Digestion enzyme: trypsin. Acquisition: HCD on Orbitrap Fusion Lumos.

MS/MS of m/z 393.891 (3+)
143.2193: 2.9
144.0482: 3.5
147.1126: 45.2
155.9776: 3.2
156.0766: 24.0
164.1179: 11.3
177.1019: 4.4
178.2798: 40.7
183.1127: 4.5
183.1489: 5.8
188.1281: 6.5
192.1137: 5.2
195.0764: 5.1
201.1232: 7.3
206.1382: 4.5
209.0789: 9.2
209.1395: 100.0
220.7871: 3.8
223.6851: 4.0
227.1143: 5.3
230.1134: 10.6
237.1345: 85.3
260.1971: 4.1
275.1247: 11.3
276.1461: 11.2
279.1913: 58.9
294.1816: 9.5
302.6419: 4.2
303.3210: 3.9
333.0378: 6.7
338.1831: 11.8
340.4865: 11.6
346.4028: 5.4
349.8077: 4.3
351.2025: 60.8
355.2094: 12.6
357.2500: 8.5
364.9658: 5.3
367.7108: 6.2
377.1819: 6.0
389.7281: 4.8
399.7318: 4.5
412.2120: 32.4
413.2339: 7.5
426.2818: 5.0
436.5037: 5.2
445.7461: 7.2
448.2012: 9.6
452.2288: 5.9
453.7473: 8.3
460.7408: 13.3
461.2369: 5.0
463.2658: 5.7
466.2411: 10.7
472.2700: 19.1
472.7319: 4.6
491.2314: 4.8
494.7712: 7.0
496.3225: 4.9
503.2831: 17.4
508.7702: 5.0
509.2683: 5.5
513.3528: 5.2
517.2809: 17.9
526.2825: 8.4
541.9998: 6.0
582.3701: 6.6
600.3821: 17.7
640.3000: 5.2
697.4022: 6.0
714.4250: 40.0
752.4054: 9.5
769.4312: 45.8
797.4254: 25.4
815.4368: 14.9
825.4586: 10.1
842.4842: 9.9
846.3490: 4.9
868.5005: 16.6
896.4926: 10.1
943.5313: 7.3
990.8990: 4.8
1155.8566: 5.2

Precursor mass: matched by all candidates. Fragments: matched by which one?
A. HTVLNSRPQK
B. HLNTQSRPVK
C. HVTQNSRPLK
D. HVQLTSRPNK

Select C (HVTQNSRPLK). Counting the matched b and y ions gives 4 for A, 4 for B, 15 for C and 5 for D.

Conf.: 99%
Explained peaks: 147.1126 y(1), 260.1971 y(2), 357.2500 y(3), 513.3528 y(4), 600.3821 y(5), 714.4250 y(6), 842.4842 y(7), 943.5313 y(8), 472.2700 y(8)^2, 237.1345 b(2), 338.1831 b(3), 466.2411 b(4), 412.2120 b(7)^2, 460.7408 b(8)^2, 517.2809 b(9)^2, 496.3225 y(4)-NH3, 582.3701 y(5)-H2O, 697.4022 y(6)-NH3, 825.4586 y(7)-NH3, 413.2339 y(7)-NH3^2, 463.2658 y(8)-H2O^2, 452.2288 b(8)-NH3^2, 508.7702 b(9)-NH3^2, 209.1395 a(2), 183.1127 int(VT-H2O), 201.1232 int(VT), 230.1134 int(TQ), 509.2683 b(9)-NH3^2 13C